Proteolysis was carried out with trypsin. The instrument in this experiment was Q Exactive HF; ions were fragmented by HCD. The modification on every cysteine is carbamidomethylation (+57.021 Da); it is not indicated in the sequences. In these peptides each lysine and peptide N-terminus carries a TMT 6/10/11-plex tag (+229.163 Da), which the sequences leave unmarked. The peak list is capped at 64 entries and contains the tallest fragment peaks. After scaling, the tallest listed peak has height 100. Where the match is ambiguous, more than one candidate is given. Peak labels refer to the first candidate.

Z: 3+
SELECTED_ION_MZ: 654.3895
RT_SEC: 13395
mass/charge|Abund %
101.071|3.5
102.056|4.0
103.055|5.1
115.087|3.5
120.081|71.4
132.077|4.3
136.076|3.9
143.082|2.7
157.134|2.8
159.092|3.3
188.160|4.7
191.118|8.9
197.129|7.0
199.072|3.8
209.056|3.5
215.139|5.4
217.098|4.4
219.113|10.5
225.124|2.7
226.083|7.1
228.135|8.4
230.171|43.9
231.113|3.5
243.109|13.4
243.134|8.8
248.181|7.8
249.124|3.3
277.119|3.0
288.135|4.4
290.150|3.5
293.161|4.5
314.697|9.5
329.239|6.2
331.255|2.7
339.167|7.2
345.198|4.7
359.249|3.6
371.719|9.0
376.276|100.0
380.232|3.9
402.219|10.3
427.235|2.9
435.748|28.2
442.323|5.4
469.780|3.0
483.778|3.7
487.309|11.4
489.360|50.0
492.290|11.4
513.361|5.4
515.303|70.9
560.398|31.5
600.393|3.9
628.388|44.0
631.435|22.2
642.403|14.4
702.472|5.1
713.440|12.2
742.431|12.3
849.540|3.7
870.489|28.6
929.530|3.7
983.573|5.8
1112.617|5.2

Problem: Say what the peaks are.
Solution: y1 +K 376.276 | y2 +I 489.360 | y3 +A 560.398 | y4 +A 631.435 | y5 +A 702.472 | y6 +F 849.540 | b1 +D 345.198 | b2 +G 402.219 | b3 +L 515.303 | b4 +L 628.388 | b5 +N 742.431 | b6 +Q 870.489 | b7 +L 983.573 | b8 +E 1112.617 | y1-NH3 359.249 | a3 487.309 | a4 600.393 | internal-AA-CO 115.087 | internal-AA 143.082 | internal-FA-CO 191.118 | internal-LE-CO 215.139 | internal-FA 219.113 | internal-LE-H2O 225.124 | internal-LN 228.135 | internal-NQ 243.109 | internal-LE 243.134 | internal-EF-CO 249.124 | internal-EF 277.119 | internal-FAA 290.150 | Imm-Q 101.071 | Imm-E 102.056 | Imm-F 120.081 | tag ion 230.171

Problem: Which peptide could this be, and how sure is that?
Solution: DGLLNQLEFAAAIK, firm, 99%

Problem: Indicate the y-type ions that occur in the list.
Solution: y1, y2, y3, y4, y5 and y6.

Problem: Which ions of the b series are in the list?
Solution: b1, b2, b3, b4, b5, b6, b7 and b8.